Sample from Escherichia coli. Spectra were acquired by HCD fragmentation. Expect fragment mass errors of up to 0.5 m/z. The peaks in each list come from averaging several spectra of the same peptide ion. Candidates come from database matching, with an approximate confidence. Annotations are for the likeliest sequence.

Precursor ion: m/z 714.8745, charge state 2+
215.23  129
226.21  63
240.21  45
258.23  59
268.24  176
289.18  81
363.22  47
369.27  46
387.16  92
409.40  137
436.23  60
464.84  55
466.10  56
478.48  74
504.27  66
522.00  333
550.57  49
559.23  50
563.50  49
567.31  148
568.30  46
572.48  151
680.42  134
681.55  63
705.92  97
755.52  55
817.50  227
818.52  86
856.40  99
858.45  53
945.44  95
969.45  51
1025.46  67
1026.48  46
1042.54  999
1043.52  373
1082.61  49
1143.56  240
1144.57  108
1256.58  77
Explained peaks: y8 (1042.54), y8 isotope (1043.52), y8^2+ (522.00), y9 (1143.56), y6 (817.50), b3-18 (268.24), y9^2+ (572.48), y4 (567.31), y6^2+ (409.40), y5 (680.42), y9 isotope (1144.57), p-18^2+ (705.92), y7 (945.44), b4 (387.16), y6 isotope (818.52), y2 (289.18), y10 (1256.58), y8-17 (1025.46), y5 isotope (681.55), y3 (436.23), a3 (258.23), b4-18 (369.27), y8-17 isotope (1026.48), y4 isotope (568.30)
What it could be:
* ATITPQHLMFNR, probability 0.99
Chemical formula: C63H101N19O17S
Calculated monoisotopic mass: 1427.7344 Da
Bond coverage: 9 of 11
Taxon: Escherichia coli